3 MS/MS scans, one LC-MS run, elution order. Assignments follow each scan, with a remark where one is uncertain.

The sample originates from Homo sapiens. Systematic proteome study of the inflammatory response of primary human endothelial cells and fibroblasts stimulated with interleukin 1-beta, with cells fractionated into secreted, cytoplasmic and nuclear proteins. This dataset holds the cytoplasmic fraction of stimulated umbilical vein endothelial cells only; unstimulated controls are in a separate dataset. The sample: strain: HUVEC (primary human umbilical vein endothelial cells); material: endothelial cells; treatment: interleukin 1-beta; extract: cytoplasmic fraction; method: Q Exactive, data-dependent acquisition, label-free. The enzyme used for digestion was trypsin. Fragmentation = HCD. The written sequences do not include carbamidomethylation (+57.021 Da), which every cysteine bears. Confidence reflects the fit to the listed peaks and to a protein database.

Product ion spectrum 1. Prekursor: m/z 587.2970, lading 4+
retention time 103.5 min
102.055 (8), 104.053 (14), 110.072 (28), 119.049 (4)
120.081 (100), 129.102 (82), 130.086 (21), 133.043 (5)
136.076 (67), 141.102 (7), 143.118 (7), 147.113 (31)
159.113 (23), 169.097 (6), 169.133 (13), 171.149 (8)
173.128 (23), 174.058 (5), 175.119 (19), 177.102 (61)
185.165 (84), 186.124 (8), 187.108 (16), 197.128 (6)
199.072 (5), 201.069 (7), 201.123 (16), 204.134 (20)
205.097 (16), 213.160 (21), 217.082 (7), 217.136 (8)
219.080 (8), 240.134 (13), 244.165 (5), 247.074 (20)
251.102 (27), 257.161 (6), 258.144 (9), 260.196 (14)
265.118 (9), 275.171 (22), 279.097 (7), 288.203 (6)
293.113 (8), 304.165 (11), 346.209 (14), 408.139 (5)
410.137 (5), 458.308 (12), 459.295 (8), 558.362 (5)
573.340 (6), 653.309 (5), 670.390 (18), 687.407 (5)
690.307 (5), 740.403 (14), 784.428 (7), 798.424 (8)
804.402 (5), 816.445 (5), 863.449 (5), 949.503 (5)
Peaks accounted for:
- 102.055: imm. E
- 104.053: imm. M
- 110.072: imm. H
- 129.102: y1-H2O
- 130.086: y1-NH3
- 136.076: imm. Y
- 147.113: y1
- 185.165: a2
- 186.124: y2-H2O
- 187.108: y2-NH3
- 204.134: y2
- 213.160: b2
- 257.161: y3-H2O
- 258.144: y3-NH3
- 275.171: y3
- 346.209: y4
- 408.139: DYE internal
- 410.137: MDY internal
- 459.295: y5
- 558.362: y6
- 687.407: y7
- 798.424: y15++
- 816.445: y8
Ranking:
- VIMDYESLEKANHEEVLAAGK (secure)

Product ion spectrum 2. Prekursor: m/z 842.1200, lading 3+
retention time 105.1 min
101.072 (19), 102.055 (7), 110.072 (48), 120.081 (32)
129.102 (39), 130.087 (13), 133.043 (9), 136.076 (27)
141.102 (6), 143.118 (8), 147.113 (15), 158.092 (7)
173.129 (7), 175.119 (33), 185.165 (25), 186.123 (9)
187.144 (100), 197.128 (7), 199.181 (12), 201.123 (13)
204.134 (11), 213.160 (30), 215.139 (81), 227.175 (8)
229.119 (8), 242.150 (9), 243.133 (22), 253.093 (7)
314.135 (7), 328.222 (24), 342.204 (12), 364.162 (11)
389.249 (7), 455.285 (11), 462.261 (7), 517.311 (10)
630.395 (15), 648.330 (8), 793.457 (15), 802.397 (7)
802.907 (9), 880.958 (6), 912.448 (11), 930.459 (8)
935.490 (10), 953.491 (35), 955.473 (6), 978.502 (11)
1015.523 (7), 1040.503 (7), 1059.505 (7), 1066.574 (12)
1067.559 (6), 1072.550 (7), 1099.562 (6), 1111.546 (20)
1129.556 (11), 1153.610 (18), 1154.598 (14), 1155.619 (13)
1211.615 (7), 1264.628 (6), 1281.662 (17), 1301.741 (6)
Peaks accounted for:
- 101.072: imm. Q
- 110.072: imm. H
- 133.043: imm. C(cam)
- 136.076: imm. Y
- 158.092: y1-NH3
- 173.129: SL-CO internal
- 175.119: y1
- 186.123: y3-H2O++
- 187.144: a2
- 197.128: b2-H2O
- 199.181: LL-CO internal
- 201.123: SL internal
- 215.139: b2
- 227.175: LL internal
- 242.150: LQ internal
- 253.093: HD internal
- 328.222: b3
- 389.249: y3
- 517.311: y4
- 630.395: y5
- 793.457: y6
- 880.958: y14++
- 935.490: y7-H2O
- 953.491: y7
- 1015.523: b9
- 1066.574: y8
- 1153.610: y9
- 1264.628: y10-NH3
- 1281.662: y10
Ranking:
- TLLLQGHHDKVQSLCYLQLTR as its M+1 isotope (favoured)
- TLLLQ[Deamidated]GHHDKVQSLCYLQLTR (outside chance)
Deamidation and a 13C precursor both add about 1 Da.

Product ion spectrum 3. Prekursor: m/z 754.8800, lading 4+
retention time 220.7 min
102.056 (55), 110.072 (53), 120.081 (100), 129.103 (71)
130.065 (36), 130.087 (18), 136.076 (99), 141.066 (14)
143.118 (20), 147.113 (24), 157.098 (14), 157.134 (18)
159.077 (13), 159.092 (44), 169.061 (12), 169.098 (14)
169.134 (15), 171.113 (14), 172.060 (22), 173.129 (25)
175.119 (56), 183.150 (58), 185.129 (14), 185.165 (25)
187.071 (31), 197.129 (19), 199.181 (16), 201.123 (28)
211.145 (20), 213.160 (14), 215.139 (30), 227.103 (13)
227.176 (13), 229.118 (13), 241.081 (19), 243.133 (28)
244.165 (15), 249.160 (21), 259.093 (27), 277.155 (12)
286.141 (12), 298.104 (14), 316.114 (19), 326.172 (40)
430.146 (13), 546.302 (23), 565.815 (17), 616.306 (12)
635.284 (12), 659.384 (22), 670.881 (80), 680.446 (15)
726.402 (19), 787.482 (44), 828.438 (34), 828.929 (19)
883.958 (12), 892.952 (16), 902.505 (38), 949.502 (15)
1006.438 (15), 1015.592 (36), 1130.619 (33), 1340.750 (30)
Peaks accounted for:
- 102.056: imm. E
- 129.103: a2
- 136.076: imm. Y
- 157.098: b2
- 157.134: AI-CO internal
- 159.077: GE-CO internal
- 159.092: imm. W
- 169.061: GE-H2O internal
- 175.119: y1
- 183.150: PI-CO internal
- 185.129: AI internal
- 187.071: GE internal
- 199.181: IL-CO internal
- 201.123: ID-CO internal
- 211.145: PI internal
- 215.139: LE-CO internal
- 227.103: EP internal
- 227.176: IL internal
- 229.118: ID internal
- 241.081: EE-H2O internal
- 243.133: LE internal
- 259.093: EE internal
- 286.141: b3
- 298.104: EGE-H2O internal
- 316.114: EGE internal
- 326.172: PID internal
- 546.302: y4
- 565.815: y9++
- 635.284: b5
- 659.384: y5
- 670.881: y11++
- 726.402: y12-H2O++
- 787.482: y6
- 828.438: y14++
- 883.958: y15-H2O++
- 892.952: y15++
- 902.505: y7
- 949.502: y16++
- 1006.438: b8
- 1015.592: y8
- 1130.619: y9
- 1340.750: y11
Ranking:
- VGEYWWNAILEGEEPIDIDKINKER (secure)